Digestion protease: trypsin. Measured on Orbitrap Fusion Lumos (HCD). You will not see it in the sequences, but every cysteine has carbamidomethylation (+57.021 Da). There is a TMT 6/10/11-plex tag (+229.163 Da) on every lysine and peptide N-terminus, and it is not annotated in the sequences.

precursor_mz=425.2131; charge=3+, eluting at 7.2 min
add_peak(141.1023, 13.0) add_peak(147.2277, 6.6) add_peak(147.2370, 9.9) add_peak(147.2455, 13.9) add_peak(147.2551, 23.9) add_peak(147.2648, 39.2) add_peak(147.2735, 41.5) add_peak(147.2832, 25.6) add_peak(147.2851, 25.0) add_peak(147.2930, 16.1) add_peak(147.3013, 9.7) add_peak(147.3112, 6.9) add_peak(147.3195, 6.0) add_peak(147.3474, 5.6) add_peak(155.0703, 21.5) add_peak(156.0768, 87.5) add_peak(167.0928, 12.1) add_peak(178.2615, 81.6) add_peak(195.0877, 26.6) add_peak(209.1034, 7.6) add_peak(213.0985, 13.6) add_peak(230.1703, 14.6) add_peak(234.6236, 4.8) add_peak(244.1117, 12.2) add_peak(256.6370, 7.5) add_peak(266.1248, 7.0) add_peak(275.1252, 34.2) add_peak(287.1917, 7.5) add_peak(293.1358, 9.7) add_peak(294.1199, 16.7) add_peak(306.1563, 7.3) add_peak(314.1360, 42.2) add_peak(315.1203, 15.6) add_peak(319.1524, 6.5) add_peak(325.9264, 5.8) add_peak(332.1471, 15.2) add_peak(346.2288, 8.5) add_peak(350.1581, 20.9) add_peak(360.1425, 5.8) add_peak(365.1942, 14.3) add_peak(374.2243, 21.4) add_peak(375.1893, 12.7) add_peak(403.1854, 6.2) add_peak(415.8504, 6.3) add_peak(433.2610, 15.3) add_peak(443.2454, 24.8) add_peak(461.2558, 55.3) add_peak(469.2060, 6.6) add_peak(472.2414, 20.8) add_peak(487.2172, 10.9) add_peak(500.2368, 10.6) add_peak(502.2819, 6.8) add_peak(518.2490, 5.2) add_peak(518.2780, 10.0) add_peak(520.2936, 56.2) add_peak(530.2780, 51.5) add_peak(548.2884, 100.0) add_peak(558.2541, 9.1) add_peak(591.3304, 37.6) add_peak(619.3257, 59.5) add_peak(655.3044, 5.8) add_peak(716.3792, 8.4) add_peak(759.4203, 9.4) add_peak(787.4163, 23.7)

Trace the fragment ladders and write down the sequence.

Converting the precursor at m/z 425.2131 (3+) to neutral mass gives 1272.617 Da.

Start at 19.018 (water plus a proton) and follow the y series from the C-terminus:
y1 156.0768: +137.0590 = H
y2 293.1358: +137.0590 = H
y3 350.1581: +57.0223 = G
y4 487.2172: +137.0591 = H
y5 558.2541: +71.0369 = A
y6 655.3044: +97.0503 = P
Remainder from the last y ion to MH+: 618.32 = a gap, not read here

b fragments, read from the N-terminus, starting with one proton (1.007):
b1 287.1917: +286.1844 = G with the terminal +229.16
b2 374.2243: +87.0326 = S
b3 461.2558: +87.0315 = S
b4 548.2884: +87.0326 = S
b5 619.3257: +71.0373 = A
b6 716.3792: +97.0535 = P
b7 787.4163: +71.0371 = A

Sequence matched: GSSSAPAHGHH (theoretical mass 1272.616 Da).

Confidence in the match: 99%
Explained peaks:
- 156.0768: y1
- 167.0928: internal HG-28
- 195.0877: internal HG
- 209.1034: internal AH
- 230.1703: cleaved tag
- 244.1117: y4^2+
- 266.1248: internal AHG
- 275.1252: y2-18
- 287.1917: b1
- 293.1358: y2
- 306.1563: internal PAH
- 332.1471: y3-18
- 346.2288: a2
- 350.1581: y3
- 374.2243: b2
- 403.1854: internal AHGH
- 433.2610: a3
- 443.2454: b3-18
- 461.2558: b3
- 469.2060: y4-18
- 487.2172: y4
- 500.2368: internal PAHGH
- 520.2936: a4
- 530.2780: b4-18
- 548.2884: b4
- 558.2541: y5
- 591.3304: a5
- 619.3257: b5
- 655.3044: y6
- 716.3792: b6
- 759.4203: a7
- 787.4163: b7